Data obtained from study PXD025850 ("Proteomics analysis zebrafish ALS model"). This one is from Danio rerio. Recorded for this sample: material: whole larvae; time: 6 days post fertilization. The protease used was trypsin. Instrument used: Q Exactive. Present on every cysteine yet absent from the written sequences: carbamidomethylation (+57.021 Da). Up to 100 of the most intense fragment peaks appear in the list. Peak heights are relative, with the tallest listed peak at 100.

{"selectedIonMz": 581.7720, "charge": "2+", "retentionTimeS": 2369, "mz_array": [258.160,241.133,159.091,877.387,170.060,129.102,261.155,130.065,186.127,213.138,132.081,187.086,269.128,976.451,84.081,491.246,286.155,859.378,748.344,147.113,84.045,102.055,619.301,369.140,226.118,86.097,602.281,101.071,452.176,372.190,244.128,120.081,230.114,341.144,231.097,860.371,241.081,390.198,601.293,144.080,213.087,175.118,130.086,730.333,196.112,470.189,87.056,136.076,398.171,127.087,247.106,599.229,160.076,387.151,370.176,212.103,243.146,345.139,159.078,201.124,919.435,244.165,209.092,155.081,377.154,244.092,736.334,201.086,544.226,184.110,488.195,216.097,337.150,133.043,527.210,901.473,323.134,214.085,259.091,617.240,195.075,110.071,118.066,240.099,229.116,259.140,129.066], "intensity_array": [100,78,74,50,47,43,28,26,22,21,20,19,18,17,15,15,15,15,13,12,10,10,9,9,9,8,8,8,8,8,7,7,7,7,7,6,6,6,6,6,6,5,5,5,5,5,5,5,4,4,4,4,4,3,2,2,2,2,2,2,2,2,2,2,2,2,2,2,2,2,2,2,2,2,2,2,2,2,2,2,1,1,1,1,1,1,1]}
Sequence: WVEEQTENK
Match probability: 99%
Modifications: none; Elemental formula: C50H75N13O19; Calculated monoisotopic mass: 1161.5302 Da; Error: -0.7 ppm; Share of listed intensity explained: 58%; Bonds covered: 8 of 8; Species: Danio rerio; Residues the ladder does not order: none
Labelled peaks: 84.05 imm(E-H2O), 84.08 imm(K-NH3), 87.06 imm(N), 101.07 imm(Q), 102.06 imm(E), 129.10 y1-H2O, 130.09 y1-NH3, 147.11 y1, 159.09 imm(W), 201.12 int(VE-CO), 212.10 int(QT-H2O), 213.09 int(TE-H2O), 216.10 int(EN-CO), 229.12 int(VE), 230.11 int(QT), 231.10 int(TE), 241.08 int(EE-H2O), 243.15 y2-H2O, 244.09 int(EN), 244.13 y2-NH3, 258.16 a2, 259.09 int(EE), 261.16 y2, 286.16 b2, 345.14 int(TEN), 369.14 int(EEQ-H2O), 372.19 y3-H2O, 387.15 int(EEQ), 390.20 y3, 488.20 int(EEQT), 491.25 y4, 601.29 y5-H2O, 602.28 y5-NH3, 619.30 y5, 730.33 y6-H2O, 748.34 y6, 859.38 y7-H2O, 877.39 y7, 976.45 y8